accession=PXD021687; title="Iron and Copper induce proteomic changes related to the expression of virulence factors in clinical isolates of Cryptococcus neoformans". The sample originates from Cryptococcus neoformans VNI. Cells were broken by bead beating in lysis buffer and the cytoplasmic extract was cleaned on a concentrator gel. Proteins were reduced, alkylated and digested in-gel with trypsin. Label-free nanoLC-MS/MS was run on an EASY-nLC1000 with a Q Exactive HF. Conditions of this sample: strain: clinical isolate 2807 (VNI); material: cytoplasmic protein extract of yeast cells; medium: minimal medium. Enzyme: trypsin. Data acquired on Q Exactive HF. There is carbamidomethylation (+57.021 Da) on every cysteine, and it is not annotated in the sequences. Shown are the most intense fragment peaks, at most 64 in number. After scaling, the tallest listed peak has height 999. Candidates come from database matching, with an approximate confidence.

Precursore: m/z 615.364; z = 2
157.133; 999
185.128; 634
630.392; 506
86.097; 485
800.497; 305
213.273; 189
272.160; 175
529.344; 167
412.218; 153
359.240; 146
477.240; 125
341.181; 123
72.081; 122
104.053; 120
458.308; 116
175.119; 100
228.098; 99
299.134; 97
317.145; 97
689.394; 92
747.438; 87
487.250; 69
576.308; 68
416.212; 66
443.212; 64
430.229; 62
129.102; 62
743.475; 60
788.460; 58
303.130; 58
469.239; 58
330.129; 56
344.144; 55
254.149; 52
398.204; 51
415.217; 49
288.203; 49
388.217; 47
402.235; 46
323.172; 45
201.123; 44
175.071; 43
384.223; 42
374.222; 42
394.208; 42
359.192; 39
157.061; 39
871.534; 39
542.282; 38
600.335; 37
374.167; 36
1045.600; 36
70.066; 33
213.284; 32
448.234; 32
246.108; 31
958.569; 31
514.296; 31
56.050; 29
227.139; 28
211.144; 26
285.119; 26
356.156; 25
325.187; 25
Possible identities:
- AISSAGITAVAIR (secure, 99%)
Calculated mass: 1228.7139 Da; Source protein: Proteasome subunit alpha type (CNAG_04001, J9VJB8); Residues: 28-40; Protein's organism: Cryptococcus neoformans; Neutral mass: 1228.713 Da; Residues whose order the peaks leave open: A1-I2
Ion assignments: y1 = 175.119, y2 = 288.203, y3 = 359.240, y4 = 458.308, y5 = 529.344, y6 = 630.392, y7 = 743.475, y8 = 800.497, y9 = 871.534, y10 = 958.569, y11 = 1045.600, b2 = 185.128, b3 = 272.160, b4 = 359.192, b5 = 430.229, b6 = 487.250, b7 = 600.335, y11-H2O^2 = 514.296, b3-H2O = 254.149, b4-H2O = 341.181, b5-H2O = 412.218, b6-H2O = 469.239, a2 = 157.133, a5 = 402.235, SS-H2O internal = 157.061, SS internal = 175.071, IS internal = 201.123, SSA-H2O internal = 228.098, SSA internal = 246.108, SSAG internal = 303.130, immonium V = 72.081, immonium L/I = 86.097